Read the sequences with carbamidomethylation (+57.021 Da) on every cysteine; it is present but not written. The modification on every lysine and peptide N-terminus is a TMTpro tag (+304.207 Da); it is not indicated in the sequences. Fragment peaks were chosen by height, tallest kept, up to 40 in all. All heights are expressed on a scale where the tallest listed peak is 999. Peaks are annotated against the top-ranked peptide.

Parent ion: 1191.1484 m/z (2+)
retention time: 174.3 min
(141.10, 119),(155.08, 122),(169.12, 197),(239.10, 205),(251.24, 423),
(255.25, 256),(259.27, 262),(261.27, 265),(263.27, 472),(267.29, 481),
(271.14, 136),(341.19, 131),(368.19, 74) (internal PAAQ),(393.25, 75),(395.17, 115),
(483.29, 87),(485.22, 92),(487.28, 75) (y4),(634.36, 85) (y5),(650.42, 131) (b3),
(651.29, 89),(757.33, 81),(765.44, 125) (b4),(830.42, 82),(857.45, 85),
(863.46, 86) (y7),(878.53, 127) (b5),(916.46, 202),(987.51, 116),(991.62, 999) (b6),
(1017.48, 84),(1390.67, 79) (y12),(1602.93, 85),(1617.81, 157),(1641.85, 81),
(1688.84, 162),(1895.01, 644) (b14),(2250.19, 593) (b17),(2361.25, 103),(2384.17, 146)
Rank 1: VFVDLLPAAQCTQFINQL - 90%
Elemental formula: C103[13C]7H174N24[15N]2O30S; Calculated mass: 2380.2785 Da; Precursor error: +1.6 ppm; Matched intensity: 38%; Cleavages seen: 8 of 17; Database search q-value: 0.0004; Organism: Cricetulus griseus; Precursor neutral mass: 2380.282 Da; Specificity: one end was not made by the enzyme; Order not shown by the fragments: V1-V3, P7-C11, T12-Q13, I15-Q17

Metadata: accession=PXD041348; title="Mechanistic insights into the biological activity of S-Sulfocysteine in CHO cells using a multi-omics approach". This one is from Cricetulus griseus. Sample details: run type: fraction series; strain: CHO-K1 GS; material: cells; extract: tryptic peptides, high pH reversed-phase fraction; fraction: fraction 4. Protein digestion was performed with trypsin. Instrument for these spectra: timsTOF Pro.